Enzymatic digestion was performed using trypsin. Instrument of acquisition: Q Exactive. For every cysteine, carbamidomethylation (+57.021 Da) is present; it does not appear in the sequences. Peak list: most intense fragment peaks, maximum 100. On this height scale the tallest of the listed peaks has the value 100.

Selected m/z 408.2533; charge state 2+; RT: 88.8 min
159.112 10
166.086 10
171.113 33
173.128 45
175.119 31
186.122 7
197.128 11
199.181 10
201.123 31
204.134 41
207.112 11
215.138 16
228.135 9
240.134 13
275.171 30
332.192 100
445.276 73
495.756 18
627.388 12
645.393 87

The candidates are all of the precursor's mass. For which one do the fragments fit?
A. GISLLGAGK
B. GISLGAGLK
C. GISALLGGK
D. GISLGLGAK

Answer: A

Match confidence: 0.99
Interpreted peaks: 204.13 -> y2, 275.17 -> y3, 332.19 -> y4, 445.28 -> y5, 645.39 -> y7, 171.11 -> b2, 186.12 -> y2-H2O, 627.39 -> y7-H2O, 240.13 -> b3-H2O, 173.13 -> int(IS-CO), 201.12 -> int(IS)